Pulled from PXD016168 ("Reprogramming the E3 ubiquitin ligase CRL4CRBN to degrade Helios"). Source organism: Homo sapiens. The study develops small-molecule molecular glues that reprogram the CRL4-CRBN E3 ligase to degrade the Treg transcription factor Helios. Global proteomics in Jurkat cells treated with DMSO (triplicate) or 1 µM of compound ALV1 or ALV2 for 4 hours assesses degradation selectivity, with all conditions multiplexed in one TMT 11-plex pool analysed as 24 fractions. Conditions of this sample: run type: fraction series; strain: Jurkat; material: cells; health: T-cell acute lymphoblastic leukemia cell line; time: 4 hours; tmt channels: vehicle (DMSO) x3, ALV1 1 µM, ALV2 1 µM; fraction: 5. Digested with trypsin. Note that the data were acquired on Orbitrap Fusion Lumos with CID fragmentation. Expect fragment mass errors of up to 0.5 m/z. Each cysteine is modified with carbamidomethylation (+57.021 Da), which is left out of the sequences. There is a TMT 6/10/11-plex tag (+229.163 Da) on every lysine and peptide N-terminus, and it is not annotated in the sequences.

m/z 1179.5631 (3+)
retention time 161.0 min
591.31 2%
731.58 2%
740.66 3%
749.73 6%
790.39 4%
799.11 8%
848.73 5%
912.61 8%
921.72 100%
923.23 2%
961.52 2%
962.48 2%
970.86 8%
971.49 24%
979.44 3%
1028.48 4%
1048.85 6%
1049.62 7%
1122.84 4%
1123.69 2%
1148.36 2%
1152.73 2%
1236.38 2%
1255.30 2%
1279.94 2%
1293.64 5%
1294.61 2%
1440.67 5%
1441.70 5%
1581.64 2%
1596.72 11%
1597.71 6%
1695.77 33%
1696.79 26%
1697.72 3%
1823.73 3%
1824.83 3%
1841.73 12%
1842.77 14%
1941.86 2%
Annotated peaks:
- b15²⁺, 799.11
- y15-H2O²⁺, 912.61
- y15²⁺, 921.72
- y16²⁺, 970.86
- b8, 979.44
- y6, 1028.48
- y18²⁺, 1048.85
- y19²⁺, 1122.84
- y22²⁺, 1236.38
- b25²⁺, 1255.30
- b12, 1293.64
- b12 isotope, 1294.61
- b13, 1440.67
- b13 isotope, 1441.70
- b15, 1596.72
- b15 isotope, 1597.71
- b16, 1695.77
- b16 isotope, 1696.79
- y15-H2O, 1823.73
- y15, 1841.73
- y15 isotope, 1842.77
Best match: GSESSNSTSGGLFGVVPGGTETGDVCEDTFK [highly likely, 90%]
Molecular formula: C143[13C]8H236N36[15N]2O57S; Precursor error: +0.2 ppm; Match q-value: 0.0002; Taxon: Homo sapiens; Measured neutral mass: 3535.667 Da; Stretches of unproven order: G1-T8, G10-L12, G14-V15, P17-V25, C26-K31